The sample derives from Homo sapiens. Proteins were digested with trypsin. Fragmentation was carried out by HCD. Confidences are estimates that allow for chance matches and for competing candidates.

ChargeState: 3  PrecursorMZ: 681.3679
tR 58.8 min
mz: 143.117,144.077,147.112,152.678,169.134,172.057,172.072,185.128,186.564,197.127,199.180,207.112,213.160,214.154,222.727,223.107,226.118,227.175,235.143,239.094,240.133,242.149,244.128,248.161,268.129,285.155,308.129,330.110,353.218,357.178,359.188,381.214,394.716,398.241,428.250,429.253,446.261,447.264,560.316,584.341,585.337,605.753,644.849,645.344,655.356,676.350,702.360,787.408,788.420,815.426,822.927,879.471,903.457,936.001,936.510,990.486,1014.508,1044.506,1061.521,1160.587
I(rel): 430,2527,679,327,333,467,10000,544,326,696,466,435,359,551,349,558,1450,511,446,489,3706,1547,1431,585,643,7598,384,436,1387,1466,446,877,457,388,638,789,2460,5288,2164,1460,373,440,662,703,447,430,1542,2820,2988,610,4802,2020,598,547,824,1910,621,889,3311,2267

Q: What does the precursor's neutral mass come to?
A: By the relation M = (m/z − 1.00728) × 3, M is 2041.082 Da.

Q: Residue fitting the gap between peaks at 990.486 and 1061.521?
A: gap=71.035; residue=alanine (A); residue mass=71.037

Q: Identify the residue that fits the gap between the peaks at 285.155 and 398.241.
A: For a gap of 113.086, the match is leucine or isoleucine (L/I), with residue mass 113.084.

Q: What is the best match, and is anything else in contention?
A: [+43.0058]-QLLAGLDKVASDLDRQEK [0.99]

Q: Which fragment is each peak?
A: {"b1": 172.07, "b2": 285.16, "y15 2+": 822.93, "y9": 1061.52, "y6": 788.42, "y14 2+": 787.41, "a1": 144.08, "y10": 1160.59, "y4": 560.32, "y16 2+": 879.47, "y8": 990.49, "internal LAG": 242.15, "y12 2+": 702.36, "internal AGLD": 357.18, "internal DK": 244.13, "y9-NH3": 1044.51, "b3-NH3": 381.21, "y1": 147.11, "y11 2+": 644.85, "b2-NH3": 268.13, "y7": 903.46, "internal LA": 185.13, "internal LL": 227.18, "internal LL-CO": 199.18, "y6 2+": 394.72, "b3": 398.24}

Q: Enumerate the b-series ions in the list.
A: b1, b2 and b3.

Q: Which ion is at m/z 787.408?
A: The signal at m/z 787.408 is annotated y14 2+: the last 14 residues (GLDKVASDLDRQEK), charge 2+.

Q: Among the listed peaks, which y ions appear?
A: y1, y4, y6, y7, y8, y9, y10, y11, y12, y14, y15 and y16.

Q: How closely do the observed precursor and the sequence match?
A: Theory gives m/z 681.3674; the error is then +0.7 ppm.